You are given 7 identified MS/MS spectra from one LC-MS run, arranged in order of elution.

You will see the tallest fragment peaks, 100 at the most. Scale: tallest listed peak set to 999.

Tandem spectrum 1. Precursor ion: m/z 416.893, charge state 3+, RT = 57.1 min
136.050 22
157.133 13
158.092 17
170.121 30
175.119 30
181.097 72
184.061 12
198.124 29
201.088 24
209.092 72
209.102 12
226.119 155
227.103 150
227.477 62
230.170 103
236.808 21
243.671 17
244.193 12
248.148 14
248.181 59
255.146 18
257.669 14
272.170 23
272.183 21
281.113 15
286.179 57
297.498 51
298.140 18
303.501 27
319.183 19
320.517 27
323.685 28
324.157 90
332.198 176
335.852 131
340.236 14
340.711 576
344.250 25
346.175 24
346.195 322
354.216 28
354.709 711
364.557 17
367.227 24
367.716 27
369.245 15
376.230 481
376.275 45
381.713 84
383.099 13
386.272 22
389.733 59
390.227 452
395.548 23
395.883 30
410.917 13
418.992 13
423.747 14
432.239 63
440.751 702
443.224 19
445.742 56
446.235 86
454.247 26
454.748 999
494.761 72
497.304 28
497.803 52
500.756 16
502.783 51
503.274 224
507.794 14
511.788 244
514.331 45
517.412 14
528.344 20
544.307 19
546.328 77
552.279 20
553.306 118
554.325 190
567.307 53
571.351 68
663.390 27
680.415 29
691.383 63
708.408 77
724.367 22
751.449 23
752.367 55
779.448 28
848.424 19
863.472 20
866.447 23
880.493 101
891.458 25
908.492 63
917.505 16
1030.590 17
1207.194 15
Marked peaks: {"386.27": "b(1)", "514.33": "b(2)", "257.67": "b(2)^2", "571.35": "b(3)", "286.18": "b(3)^2", "708.41": "b(4)", "354.71": "b(4)^2", "779.45": "b(5)", "390.23": "b(5)^2", "908.49": "b(6)", "454.75": "b(6)^2", "503.27": "b(7)^2", "567.31": "b(8)^2", "226.12": "y(2)-H2O", "227.10": "y(2)-NH3", "324.16": "y(3)-NH3", "497.30": "b(2)-NH3", "554.33": "b(3)-NH3", "691.38": "b(4)-NH3", "346.20": "b(4)-NH3^2", "381.71": "b(5)-NH3^2", "891.46": "b(6)-NH3", "445.74": "b(6)-H2O^2", "446.24": "b(6)-NH3^2", "494.76": "b(7)-NH3^2", "680.42": "a(4)", "751.45": "a(5)", "880.49": "a(6)", "201.09": "int(AE)", "209.10": "int(HA)", "298.14": "int(AEP)", "230.17": "whole tag"}
First choice: (+229.16)-RQGHAEPQP (99%)
Mods: a TMT 6/10/11-plex tag on the N-terminus
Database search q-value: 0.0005
Protein's organism: Homo sapiens

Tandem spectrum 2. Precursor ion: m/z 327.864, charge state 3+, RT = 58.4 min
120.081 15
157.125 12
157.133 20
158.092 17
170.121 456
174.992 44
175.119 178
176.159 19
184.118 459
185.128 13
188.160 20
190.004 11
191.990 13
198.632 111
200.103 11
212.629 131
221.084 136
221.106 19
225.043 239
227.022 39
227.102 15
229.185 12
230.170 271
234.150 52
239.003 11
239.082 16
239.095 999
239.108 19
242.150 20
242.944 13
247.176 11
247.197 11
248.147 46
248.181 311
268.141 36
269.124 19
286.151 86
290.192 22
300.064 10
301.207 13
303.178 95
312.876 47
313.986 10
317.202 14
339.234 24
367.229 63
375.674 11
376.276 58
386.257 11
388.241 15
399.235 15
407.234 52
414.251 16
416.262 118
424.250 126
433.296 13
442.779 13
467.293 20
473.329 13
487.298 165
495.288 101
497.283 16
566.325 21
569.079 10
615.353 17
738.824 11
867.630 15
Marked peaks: {"175.12": "y(1)", "303.18": "y(2)", "416.26": "y(3)", "487.30": "y(4)", "615.35": "y(6)", "367.23": "b(1)", "184.12": "b(1)^2", "424.25": "b(2)", "212.63": "b(2)^2", "495.29": "b(3)", "248.15": "b(3)^2", "566.33": "b(4)", "158.09": "y(1)-NH3", "286.15": "y(2)-NH3", "399.24": "y(3)-NH3", "339.23": "a(1)", "467.29": "a(3)", "200.10": "int(GAA)", "230.17": "whole tag"}
First choice: (+229.16)-HGAALQR (99%)
Mods: a TMT 6/10/11-plex tag on the N-terminus
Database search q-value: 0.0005
Protein's organism: Homo sapiens

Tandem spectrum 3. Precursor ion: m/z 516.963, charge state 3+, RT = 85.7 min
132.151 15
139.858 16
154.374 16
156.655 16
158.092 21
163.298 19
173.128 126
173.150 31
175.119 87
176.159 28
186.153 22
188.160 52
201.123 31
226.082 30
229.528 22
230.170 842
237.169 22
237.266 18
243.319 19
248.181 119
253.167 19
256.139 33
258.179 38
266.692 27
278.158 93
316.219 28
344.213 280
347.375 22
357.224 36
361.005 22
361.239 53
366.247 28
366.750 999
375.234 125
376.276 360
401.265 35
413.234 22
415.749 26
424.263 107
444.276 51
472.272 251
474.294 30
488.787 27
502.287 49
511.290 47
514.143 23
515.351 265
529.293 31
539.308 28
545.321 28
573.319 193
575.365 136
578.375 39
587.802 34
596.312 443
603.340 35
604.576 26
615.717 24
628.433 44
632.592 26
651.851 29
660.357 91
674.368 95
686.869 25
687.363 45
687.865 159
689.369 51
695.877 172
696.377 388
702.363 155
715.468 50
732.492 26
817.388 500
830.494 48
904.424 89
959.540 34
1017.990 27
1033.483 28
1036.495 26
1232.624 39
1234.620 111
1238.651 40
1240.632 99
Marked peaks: {"376.28": "y(1)", "266.69": "y(2)^2", "732.49": "y(4)", "366.75": "y(4)^2", "424.26": "y(5)^2", "488.79": "y(6)^2", "539.31": "y(7)^2", "603.34": "y(8)^2", "344.21": "b(1)", "472.27": "b(2)", "573.32": "b(3)", "702.36": "b(4)", "817.39": "b(5)", "904.42": "b(6)", "515.35": "y(2)-NH3", "258.18": "y(2)-NH3^2", "628.43": "y(3)-NH3", "715.47": "y(4)-NH3", "830.49": "y(5)-NH3", "415.75": "y(5)-NH3^2", "959.54": "y(6)-NH3", "316.22": "a(1)", "444.28": "a(2)", "545.32": "a(3)", "674.37": "a(4)", "511.29": "precursor-NH3^3", "173.13": "int(SL-CO)", "201.12": "int(SL)", "357.22": "int(SLR)", "230.17": "whole tag"}
First choice: (+229.16)-NQTEDSLRK(+229.16) (99%)
Mods: a TMT 6/10/11-plex tag on the N-terminus and a TMT 6/10/11-plex tag on K9
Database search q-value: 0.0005
Protein's organism: Homo sapiens

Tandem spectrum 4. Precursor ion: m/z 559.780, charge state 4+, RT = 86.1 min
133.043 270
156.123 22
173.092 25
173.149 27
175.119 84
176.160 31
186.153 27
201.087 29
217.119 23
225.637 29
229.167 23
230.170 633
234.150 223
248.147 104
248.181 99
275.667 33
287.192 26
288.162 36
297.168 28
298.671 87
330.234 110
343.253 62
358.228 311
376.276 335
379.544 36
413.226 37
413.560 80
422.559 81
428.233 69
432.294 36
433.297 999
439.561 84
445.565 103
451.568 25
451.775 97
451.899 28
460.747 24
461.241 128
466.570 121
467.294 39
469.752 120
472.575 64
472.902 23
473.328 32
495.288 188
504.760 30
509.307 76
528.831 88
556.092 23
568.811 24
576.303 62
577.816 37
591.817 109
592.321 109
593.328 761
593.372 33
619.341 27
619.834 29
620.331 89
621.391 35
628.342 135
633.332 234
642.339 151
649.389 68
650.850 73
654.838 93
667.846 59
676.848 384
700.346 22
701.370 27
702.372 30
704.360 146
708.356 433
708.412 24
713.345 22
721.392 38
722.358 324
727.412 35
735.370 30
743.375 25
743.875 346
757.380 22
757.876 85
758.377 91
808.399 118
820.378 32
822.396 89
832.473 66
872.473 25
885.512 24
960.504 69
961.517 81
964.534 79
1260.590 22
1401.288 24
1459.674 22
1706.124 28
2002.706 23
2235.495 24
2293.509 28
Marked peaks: {"376.28": "y(1)", "433.30": "y(2)", "593.33": "y(3)", "297.17": "y(3)^2", "358.23": "b(1)", "495.29": "b(2)", "248.15": "b(2)^2", "298.67": "b(3)^2", "469.75": "b(6)^2", "591.82": "b(8)^2", "642.34": "b(9)^2", "757.88": "b(11)^2", "822.40": "b(12)^2", "576.30": "y(3)-NH3", "704.36": "y(4)-H2O", "460.75": "b(6)-H2O^2", "461.24": "b(6)-NH3^2", "633.33": "b(9)-H2O^2", "713.35": "b(10)-H2O^2", "330.23": "a(1)", "467.29": "a(2)", "173.09": "int(AE-CO)", "201.09": "int(AE)", "133.04": "imm C(cam)", "230.17": "whole tag", "592.32": "b(8)^2 isotope", "758.38": "b(11)^2 isotope"}
First choice: (+229.16)-QHTGERPFTC(+57.02)AEC(+57.02)GK(+229.16) (99%)
Mods: a TMT 6/10/11-plex tag on the N-terminus, carbamidomethylation on C10, carbamidomethylation on C13 and a TMT 6/10/11-plex tag on K15
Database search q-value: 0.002
Protein's organism: Homo sapiens

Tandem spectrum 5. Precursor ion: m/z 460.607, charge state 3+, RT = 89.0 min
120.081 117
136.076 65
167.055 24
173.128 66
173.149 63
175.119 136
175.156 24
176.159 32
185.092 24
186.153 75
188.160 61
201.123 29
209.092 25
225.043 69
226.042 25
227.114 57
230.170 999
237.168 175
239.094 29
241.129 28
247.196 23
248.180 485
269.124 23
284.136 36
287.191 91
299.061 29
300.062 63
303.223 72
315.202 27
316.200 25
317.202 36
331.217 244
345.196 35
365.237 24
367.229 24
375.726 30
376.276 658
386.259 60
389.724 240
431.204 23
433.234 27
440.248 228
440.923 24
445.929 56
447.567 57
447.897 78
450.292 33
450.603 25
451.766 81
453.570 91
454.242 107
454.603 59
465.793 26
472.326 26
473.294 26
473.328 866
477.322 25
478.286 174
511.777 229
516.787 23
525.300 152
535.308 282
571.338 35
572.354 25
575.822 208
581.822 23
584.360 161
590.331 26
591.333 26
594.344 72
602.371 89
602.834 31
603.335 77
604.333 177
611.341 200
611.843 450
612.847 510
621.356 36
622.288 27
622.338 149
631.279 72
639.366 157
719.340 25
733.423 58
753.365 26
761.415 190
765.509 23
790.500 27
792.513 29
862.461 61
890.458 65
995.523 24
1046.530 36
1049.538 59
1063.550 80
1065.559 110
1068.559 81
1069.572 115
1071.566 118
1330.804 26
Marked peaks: {"376.28": "y(1)", "473.33": "y(2)", "237.17": "y(2)^2", "602.37": "y(3)", "451.77": "y(6)^2", "525.30": "y(7)^2", "331.22": "b(1)", "478.29": "b(2)", "535.31": "b(3)", "622.34": "b(4)", "389.72": "b(5)^2", "454.24": "b(6)^2", "584.36": "y(3)-H2O", "516.79": "y(7)-NH3^2", "604.33": "b(4)-H2O", "761.42": "b(5)-NH3", "890.46": "b(6)-NH3", "303.22": "a(1)", "450.29": "a(2)", "594.34": "a(4)", "454.60": "precursor-H2O^3", "120.08": "imm F", "230.17": "whole tag"}
First choice: (+229.16)-TFGSREPK(+229.16) (99%)
Mods: a TMT 6/10/11-plex tag on the N-terminus and a TMT 6/10/11-plex tag on K8
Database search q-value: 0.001
Protein's organism: Homo sapiens

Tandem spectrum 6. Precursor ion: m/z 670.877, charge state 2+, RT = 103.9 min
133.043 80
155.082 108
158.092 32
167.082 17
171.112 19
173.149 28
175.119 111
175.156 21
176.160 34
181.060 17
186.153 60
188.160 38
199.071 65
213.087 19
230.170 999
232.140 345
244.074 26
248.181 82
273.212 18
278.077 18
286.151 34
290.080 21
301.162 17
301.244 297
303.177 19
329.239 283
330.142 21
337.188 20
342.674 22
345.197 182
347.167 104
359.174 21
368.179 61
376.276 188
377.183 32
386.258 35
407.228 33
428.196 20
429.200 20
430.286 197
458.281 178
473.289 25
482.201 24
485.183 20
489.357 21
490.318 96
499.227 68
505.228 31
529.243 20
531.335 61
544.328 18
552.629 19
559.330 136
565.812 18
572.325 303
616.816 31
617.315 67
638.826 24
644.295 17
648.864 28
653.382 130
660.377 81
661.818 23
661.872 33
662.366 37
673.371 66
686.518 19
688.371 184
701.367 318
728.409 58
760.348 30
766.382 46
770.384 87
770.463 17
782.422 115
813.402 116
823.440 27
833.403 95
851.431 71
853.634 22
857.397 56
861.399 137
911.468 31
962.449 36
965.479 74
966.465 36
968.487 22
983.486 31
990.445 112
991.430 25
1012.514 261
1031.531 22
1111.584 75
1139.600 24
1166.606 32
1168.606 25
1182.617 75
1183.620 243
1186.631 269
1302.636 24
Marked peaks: {"376.28": "y(1)", "490.32": "y(2)", "653.38": "y(3)", "782.42": "y(4)", "911.47": "y(5)", "1012.51": "y(6)", "329.24": "b(1)", "430.29": "b(2)", "559.33": "b(3)", "688.37": "b(4)", "851.43": "b(5)", "965.48": "b(6)", "473.29": "y(2)-NH3", "301.24": "a(1)", "531.34": "a(3)", "660.38": "a(4)", "823.44": "a(5)", "661.87": "precursor-H2O^2", "662.37": "precursor-NH3^2", "230.17": "whole tag"}
First choice: (+229.16)-VTEEYNK(+229.16) (99%)
Mods: a TMT 6/10/11-plex tag on the N-terminus and a TMT 6/10/11-plex tag on K7
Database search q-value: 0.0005
Protein's organism: Homo sapiens

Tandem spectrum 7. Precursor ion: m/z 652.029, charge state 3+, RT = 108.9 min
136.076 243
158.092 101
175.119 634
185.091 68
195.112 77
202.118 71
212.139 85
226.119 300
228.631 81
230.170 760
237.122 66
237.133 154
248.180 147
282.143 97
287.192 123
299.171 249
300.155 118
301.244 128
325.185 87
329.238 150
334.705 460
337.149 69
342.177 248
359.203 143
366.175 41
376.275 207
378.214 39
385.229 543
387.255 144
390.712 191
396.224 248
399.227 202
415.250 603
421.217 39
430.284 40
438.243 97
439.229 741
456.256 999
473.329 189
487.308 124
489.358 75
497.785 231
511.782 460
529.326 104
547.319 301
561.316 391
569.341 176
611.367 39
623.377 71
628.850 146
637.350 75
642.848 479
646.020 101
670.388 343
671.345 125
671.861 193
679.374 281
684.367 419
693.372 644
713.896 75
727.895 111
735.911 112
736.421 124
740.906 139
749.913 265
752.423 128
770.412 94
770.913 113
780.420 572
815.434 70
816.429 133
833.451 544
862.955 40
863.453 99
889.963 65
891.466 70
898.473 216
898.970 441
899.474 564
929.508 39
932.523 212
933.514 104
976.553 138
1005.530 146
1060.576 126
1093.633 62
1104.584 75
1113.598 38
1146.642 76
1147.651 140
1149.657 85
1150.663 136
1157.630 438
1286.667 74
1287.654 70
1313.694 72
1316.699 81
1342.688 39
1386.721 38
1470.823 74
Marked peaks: {"175.12": "y(1)", "359.20": "y(3)", "456.26": "y(4)", "228.63": "y(4)^2", "569.34": "y(5)", "670.39": "y(6)", "833.45": "y(7)", "932.52": "y(8)", "1060.58": "y(9)", "1157.63": "y(10)", "1286.67": "y(11)", "770.41": "y(13)^2", "287.19": "b(1)", "415.25": "b(2)", "334.71": "b(4)^2", "399.23": "b(5)^2", "511.78": "b(7)^2", "561.32": "b(8)^2", "642.85": "b(9)^2", "693.37": "b(10)^2", "749.91": "b(11)^2", "158.09": "y(1)-NH3", "342.18": "y(3)-NH3", "438.24": "y(4)-H2O", "439.23": "y(4)-NH3", "815.43": "y(7)-H2O", "816.43": "y(7)-NH3", "780.42": "b(5)-NH3", "390.71": "b(5)-NH3^2", "1005.53": "b(7)-NH3", "684.37": "b(10)-H2O^2", "740.91": "b(11)-H2O^2", "387.26": "a(2)", "646.02": "precursor-H2O^3", "185.09": "int(PS)", "195.11": "int(PP)", "226.12": "int(QP)", "282.14": "int(PPS)", "325.19": "int(PQV)", "136.08": "imm Y", "230.17": "whole tag", "770.91": "y(13)^2 isotope"}
First choice: (+229.16)-GQPREPQVYTLPPSR (99%)
Mods: a TMT 6/10/11-plex tag on the N-terminus
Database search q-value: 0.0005

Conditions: Sample: Homo sapiens. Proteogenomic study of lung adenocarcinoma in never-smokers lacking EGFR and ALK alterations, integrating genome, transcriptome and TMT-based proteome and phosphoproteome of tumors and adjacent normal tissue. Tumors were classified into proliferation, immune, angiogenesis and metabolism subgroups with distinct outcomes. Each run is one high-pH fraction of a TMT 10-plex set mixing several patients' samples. Recorded for this sample: material: lung tissue; clinical group: never-smoker lung adenocarcinoma without EGFR or ALK alteration; extract: tryptic peptides, high-pH reversed-phase fraction, global proteome; fraction: 7. Enzyme: trypsin. The fragmentation method was HCD, and the measurements were made on Q Exactive.